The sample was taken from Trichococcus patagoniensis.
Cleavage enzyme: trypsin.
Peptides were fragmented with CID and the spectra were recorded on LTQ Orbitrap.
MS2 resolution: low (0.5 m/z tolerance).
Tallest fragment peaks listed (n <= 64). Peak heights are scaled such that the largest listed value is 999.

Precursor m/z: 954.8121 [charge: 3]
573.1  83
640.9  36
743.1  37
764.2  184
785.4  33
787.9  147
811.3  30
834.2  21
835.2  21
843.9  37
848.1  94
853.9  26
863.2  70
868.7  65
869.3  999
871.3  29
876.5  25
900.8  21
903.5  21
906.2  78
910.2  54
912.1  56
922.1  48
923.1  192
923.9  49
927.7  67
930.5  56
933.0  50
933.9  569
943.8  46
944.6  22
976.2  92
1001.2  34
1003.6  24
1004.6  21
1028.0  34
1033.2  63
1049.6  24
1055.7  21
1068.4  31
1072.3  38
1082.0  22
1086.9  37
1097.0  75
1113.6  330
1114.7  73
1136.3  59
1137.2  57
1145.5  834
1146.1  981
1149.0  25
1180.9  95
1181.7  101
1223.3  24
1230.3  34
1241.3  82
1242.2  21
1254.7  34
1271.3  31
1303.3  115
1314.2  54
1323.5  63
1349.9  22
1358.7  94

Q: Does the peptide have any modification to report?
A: Yes, it is modified: oxidation on M12.

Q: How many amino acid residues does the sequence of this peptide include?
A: 29 amino acid residues.

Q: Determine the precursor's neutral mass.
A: Mass (neutral) 2861.414 Da, computed as (m/z − 1.00728) × 3.

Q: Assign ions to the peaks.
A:
- 1003.6: y11
- 927.7: y18++
- 976.2: y19++ +P
- 1033.2: y20++ +N
- 1097.0: y22++ +GA
- 1145.5: y23++ +P
- 764.2: y23+++
- 1180.9: y24++ +A
- 787.9: y24+++
- 1254.7: y25++ +F
- 1303.3: y26++ +P
- 869.3: y26+++
- 573.1: b6
- 930.5: b18++
- 1230.3: b25++
- 1358.7: b28++ or y27-H2O++

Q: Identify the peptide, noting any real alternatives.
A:
  AGEPFAPGANPM(ox)HGRDTHGALASLSSVAK (99%)

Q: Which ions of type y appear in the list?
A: y11, y18, y19, y20, y22, y23, y24, y25 and y26.

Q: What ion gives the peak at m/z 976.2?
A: The signal at m/z 976.2 is annotated y19++: the last 19 residues (PMHGRDTHGALASLSSVAK), charge 2+.

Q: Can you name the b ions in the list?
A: b6, b18 and b25.